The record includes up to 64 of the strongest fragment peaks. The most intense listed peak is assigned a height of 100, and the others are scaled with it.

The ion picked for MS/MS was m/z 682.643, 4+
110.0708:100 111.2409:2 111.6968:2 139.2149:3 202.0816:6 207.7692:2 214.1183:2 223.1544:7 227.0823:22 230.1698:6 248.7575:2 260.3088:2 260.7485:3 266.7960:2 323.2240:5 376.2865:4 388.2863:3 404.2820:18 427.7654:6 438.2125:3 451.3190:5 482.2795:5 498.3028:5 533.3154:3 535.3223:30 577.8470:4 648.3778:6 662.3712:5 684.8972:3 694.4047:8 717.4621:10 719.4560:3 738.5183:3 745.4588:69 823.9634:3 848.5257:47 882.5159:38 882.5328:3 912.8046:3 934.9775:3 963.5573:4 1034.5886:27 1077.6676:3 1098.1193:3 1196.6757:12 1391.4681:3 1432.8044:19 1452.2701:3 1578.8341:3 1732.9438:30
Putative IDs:
1. [TMTpro]-VMPIHISNVALVDAN[Deamidated]GK[TMTpro]PSR [near certain, 99%]
Mods: a TMTpro tag on the N-terminus, deamidation on N15 and a TMTpro tag on K17
Calculated monoisotopic mass: 2726.5399 Da
Intensity explained: 77%
Bonds covered: 10 of 19
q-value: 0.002
Residues whose order the peaks leave open: P3-I4, S7-N8, A10-D13, G16-R20
Marked peaks: 110.0708: imm H, 745.4588: b4, 848.5257: y5, 882.5159: b5, 1732.9438: y14, 535.3223: b2, 1034.5886: y7, 1432.8044: y11, 404.2820: b1, 1196.6757: b8, 717.4621: a4, 202.0816: SN internal, 648.3778: b9(2+), 498.3028: b6(2+), 482.2795: y6(2+), 376.2865: a1, 963.5573: y6, 214.1183: NV internal

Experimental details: Proteolytic enzyme: trypsin. Data were collected on Orbitrap Exploris 480. Charge deconvolution was applied to those fragments whose charge was readable.